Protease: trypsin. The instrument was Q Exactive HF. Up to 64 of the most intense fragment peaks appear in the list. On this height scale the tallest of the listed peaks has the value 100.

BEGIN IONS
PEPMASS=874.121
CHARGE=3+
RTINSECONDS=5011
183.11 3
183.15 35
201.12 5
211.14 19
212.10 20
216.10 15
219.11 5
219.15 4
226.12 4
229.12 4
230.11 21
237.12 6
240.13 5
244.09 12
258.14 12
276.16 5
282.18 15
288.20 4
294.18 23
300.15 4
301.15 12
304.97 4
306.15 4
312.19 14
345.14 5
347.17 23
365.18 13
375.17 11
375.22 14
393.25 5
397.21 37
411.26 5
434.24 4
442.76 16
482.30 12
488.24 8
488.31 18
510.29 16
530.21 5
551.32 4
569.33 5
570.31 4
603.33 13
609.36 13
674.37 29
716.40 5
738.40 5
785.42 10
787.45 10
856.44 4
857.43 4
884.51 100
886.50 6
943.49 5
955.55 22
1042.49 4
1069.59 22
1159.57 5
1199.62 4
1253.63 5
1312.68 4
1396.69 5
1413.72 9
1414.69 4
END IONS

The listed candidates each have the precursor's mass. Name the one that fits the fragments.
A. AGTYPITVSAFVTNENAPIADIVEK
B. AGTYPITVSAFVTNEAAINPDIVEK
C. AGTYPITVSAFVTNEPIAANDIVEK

Candidate A: AGTYPITVSAFVTNENAPIADIVEK. b and y ions matched to peaks: 13 for A, 8 for B and 8 for C.

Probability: 0.99
Fragment assignments: 884.51 (y8), 397.21 (int(PIAD)), 183.15 (int(PI-CO)), 674.37 (y6), 294.18 (int(PIT-H2O)), 955.55 (y9), 1069.59 (y10), 230.11 (b3), 212.10 (b3-H2O), 211.14 (int(PI)), 488.31 (y4), 442.76 (y8^2+), 510.29 (int(PIADI)), 216.10 (int(TN)), 282.18 (int(API)), 375.22 (y3), 312.19 (int(PIT)), 603.33 (y5), 609.36 (int(PIADIV)), 258.14 (y2-H2O), 244.09 (int(NE)), 375.17 (b4-H2O), 787.45 (y7), 785.42 (b8-H2O), 1413.72 (y13), 411.26 (int(PITV)), 569.33 (int(PITVSA)), 276.16 (y2), 201.12 (int(TV)), 943.49 (b10-H2O), 1396.69 (y13-NH3), 219.11 (int(AF)), 306.15 (int(SAF)), 1312.68 (y12), 300.15 (int(IAD)), 857.43 (y16-NH3^2+), 229.12 (int(DI)), 434.24 (y8-NH3^2+), 183.11 (int(TV-H2O))